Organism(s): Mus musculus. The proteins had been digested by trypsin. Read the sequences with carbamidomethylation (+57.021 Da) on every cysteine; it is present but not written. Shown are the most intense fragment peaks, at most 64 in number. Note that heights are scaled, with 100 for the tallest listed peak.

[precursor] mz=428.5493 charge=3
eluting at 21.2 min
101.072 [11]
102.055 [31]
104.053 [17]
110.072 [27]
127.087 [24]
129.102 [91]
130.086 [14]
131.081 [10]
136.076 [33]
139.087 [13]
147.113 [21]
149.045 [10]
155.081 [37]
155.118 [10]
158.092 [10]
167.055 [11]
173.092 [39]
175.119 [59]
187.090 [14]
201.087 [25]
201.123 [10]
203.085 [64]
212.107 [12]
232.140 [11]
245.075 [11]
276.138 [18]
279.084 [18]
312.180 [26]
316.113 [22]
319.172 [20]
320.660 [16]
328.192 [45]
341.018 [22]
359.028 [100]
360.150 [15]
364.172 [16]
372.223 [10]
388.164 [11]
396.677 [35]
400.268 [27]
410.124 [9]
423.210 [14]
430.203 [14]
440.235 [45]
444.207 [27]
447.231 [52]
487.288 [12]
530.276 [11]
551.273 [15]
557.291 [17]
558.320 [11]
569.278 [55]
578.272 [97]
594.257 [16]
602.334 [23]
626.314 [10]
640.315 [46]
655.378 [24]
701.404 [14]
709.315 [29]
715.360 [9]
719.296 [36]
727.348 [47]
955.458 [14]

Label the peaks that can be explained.
101.07: Q immonium
102.06: E immonium
110.07: H immonium
158.09: y1-NH3
175.12: y1
212.11: y3-NH3²⁺
276.14: y4-H2O²⁺
312.18: y2
316.11: internal AED
320.66: y5²⁺
364.17: y6²⁺
423.21: y3-NH3
440.24: y3
444.21: b4
551.27: y4-H2O
557.29: b5
569.28: y4
578.27: y10²⁺
626.31: b6-H2O
640.32: y5
715.36: b7
727.35: y6
955.46: y8

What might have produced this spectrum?
KAEDLSAEQHR
Certainty: 99%
Likely co-fragmented peptide: M(+15.99)MMQSGR (2+), giving y2 232.14, b2 279.08, y3 319.17, b3 410.12, y4 447.23, y6 709.32